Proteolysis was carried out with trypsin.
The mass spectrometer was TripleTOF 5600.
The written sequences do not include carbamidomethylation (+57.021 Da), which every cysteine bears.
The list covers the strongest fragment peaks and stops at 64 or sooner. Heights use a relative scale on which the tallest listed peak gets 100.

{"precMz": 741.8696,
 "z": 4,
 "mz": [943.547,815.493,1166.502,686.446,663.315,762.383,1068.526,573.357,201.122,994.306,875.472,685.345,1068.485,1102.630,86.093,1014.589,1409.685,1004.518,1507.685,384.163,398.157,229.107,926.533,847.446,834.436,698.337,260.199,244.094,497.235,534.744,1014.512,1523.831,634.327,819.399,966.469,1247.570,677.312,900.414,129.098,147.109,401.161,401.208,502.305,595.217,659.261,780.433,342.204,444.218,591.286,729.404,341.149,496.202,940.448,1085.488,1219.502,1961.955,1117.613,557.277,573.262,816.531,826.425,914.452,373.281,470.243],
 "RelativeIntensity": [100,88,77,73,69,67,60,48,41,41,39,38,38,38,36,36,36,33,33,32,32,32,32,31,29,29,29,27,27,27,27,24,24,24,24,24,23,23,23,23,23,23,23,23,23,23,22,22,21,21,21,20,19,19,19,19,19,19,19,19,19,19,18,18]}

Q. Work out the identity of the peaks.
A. 943.547 [y8], 815.493 [y7], 1166.502 [b10], 686.446 [y6], 573.357 [y5], 1068.485 [b10-H3PO4], 1014.589 [y9], 1409.685 [b26++], 1507.685 [b13], 926.533 [y8-NH3], 834.436 [y16-H2O++], 260.199 [y2], 244.094 [GDA internal], 497.235 [b5-H3PO4], 534.744 [b10-H3PO4++], 595.217 [b5], 342.204 [ILD internal], 591.286 [b11-H3PO4++], 729.404 [y14++], 940.448 [b9-H3PO4], 373.281 [y3]

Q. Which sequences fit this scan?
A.
1. S(+79.97)VNDVKADEQILDIGDASAQELAEILK - 99%

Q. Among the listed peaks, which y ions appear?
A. y2, y3, y5, y6, y7, y8, y9 and y14.

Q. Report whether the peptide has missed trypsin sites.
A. Missed cleavages: 1; C-terminal to K6.